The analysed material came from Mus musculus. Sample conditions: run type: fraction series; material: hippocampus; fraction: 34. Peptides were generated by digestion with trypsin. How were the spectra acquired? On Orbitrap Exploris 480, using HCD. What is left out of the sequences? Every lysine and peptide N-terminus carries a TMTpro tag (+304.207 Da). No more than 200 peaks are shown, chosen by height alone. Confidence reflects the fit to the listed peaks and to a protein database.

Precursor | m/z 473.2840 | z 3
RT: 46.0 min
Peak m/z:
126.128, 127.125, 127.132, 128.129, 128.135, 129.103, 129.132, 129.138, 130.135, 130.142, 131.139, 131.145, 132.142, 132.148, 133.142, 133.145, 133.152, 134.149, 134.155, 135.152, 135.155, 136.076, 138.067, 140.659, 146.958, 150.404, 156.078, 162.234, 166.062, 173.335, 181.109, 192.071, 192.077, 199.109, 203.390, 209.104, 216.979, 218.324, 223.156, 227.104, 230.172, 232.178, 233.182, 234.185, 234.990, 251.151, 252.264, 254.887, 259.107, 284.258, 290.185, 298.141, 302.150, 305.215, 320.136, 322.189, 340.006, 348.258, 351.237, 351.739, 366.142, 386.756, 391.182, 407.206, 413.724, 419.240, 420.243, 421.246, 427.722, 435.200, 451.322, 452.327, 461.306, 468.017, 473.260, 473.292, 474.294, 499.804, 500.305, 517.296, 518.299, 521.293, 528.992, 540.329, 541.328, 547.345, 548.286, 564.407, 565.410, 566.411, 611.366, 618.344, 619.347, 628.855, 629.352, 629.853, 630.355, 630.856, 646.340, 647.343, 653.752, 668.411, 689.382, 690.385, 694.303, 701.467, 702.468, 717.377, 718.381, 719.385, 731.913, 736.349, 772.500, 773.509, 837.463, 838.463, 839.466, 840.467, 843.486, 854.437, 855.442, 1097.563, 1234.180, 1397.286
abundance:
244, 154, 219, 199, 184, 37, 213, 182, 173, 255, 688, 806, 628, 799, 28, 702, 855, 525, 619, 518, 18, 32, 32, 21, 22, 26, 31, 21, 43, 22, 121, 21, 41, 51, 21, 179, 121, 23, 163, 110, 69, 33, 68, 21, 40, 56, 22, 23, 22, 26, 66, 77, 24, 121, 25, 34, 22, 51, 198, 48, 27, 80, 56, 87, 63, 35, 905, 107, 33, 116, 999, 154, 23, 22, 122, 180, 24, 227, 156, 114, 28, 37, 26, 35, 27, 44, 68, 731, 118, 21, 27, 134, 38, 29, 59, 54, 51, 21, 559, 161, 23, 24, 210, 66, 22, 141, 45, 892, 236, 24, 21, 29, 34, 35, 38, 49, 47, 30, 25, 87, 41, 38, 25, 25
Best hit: DPEAHIK
Match confidence: 0.99
Modifications: only the fixed ones; Elemental formula: C51[13C]14H106N12[15N]4O18; Monoisotopic mass: 1416.8222 Da; Error: +5.6 ppm; Share of listed intensity explained: 86%; Bond coverage: 6 of 6; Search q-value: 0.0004; Taxon: Mus musculus; Residues whose order the peaks leave open: none
What each peak is:
126.128,tag reporter
127.125,tag reporter
127.132,tag reporter
128.129,tag reporter
128.135,tag reporter
129.132,tag reporter
129.138,tag reporter
130.135,tag reporter
130.142,tag reporter
131.139,tag reporter
131.145,tag reporter
132.142,tag reporter
132.148,tag reporter
133.142,tag reporter
133.145,tag reporter
133.152,tag reporter
134.149,tag reporter
134.155,tag reporter
135.152,tag reporter
135.155,tag reporter
181.109,AH-CO internal
199.109,PE-CO internal
209.104,AH internal
223.156,HI-CO internal
227.104,PE internal
251.151,HI internal
298.141,PEA internal
305.215,cleaved tag
322.189,AHI internal
351.237,y3(2+)
351.739,y3(2+) M+1
386.756,y4(2+)
420.243,b1
421.246,b1 M+1
427.722,b5(2+)
435.200,PEAH internal
451.322,y1
452.327,y1 M+1
499.804,y6(2+)
500.305,y6(2+) M+1
517.296,b2
518.299,b2 M+1
548.286,PEAHI internal
564.407,y2
565.410,y2 M+1
566.411,y2 M+2
618.344,a3
619.347,a3 M+1
646.340,b3
647.343,b3 M+1
689.382,a4
690.385,a4 M+1
701.467,y3
702.468,y3 M+1
717.377,b4
718.381,b4 M+1
719.385,b4 M+2
772.500,y4
854.437,b5
855.442,b5 M+1